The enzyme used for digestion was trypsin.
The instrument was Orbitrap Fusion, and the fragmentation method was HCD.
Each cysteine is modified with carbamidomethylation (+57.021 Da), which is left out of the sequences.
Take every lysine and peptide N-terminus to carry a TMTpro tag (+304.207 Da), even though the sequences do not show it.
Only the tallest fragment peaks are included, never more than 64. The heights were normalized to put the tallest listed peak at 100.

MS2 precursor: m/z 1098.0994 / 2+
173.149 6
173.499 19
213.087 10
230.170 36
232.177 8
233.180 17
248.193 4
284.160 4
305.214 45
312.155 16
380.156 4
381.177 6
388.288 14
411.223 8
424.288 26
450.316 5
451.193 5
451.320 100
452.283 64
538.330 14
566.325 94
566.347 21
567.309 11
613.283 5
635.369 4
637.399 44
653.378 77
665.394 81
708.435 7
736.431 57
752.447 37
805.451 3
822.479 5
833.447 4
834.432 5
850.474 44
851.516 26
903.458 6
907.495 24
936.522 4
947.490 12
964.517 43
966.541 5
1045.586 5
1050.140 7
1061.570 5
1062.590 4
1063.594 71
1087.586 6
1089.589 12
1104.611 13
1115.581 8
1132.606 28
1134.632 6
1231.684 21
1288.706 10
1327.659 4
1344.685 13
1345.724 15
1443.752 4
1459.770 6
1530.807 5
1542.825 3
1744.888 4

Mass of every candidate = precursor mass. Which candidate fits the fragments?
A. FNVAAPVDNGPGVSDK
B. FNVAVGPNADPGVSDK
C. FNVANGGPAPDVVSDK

C, that is, FNVANGGPAPDVVSDK. The counts of b and y ions that match are 13 for A, 13 for B and 26 for C.

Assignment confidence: 99%
Peak annotations: 213.087 (internal PD) | 305.214 (cleaved tag) | 312.155 (internal PDV) | 381.177 (internal PAPD) | 411.223 (internal PDVV) | 424.288 (a1) | 451.320 (y1) | 452.283 (b1) | 538.330 (a2) | 566.325 (b2) | 566.347 (y2) | 613.283 (internal PDVVSD) | 635.369 (y3-H2O) | 637.399 (a3) | 653.378 (y3) | 665.394 (b3) | 708.435 (a4) | 736.431 (b4) | 752.447 (y4) | 822.479 (a5) | 833.447 (b5-NH3) | 850.474 (b5) | 851.516 (y5) | 907.495 (b6) | 936.522 (a7) | 947.490 (b7-NH3) | 964.517 (b7) | 966.541 (y6) | 1045.586 (y7-H2O) | 1061.570 (b8) | 1063.594 (y7) | 1089.589 (precursor-NH3++) | 1104.611 (a9) | 1115.581 (b9-NH3) | 1132.606 (b9) | 1134.632 (y8) | 1231.684 (y9) | 1288.706 (y10) | 1327.659 (b11-NH3) | 1344.685 (b11) | 1345.724 (y11) | 1443.752 (b12) | 1459.770 (y12) | 1530.807 (y13) | 1542.825 (b13) | 1744.888 (b15)